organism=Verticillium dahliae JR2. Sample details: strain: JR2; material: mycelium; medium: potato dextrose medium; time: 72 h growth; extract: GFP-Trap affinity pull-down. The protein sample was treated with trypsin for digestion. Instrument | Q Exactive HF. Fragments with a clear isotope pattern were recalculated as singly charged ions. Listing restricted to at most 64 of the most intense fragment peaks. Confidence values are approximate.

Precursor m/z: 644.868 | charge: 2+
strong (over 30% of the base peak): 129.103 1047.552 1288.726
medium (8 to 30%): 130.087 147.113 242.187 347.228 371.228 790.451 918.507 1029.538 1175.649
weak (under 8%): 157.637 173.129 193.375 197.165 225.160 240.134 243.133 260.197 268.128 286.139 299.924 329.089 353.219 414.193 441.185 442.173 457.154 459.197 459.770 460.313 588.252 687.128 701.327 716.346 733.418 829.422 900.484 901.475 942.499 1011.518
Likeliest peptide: LKEQGC(cam)LISIK (confidence 0.99)
Mods: carbamidomethylation on C6 | Theoretical neutral mass: 1287.7221 Da | Intensity explained: 92% | Bonds covered: 10 of 10
Identified fragments:
  147.11 y1
  260.20 y2
  347.23 y3
  460.31 y4
  733.42 y6
  790.45 y7
  918.51 y8
  1047.55 y9
  1175.65 y10
  242.19 b2
  371.23 b3
  716.35 b6
  829.42 b7
  942.50 b8
  1029.54 b9
  129.10 y1-18
  130.09 y1-17
  900.48 y8-18
  901.48 y8-17
  225.16 b2-17
  353.22 b3-18
  1011.52 b9-18
  1288.73 precursor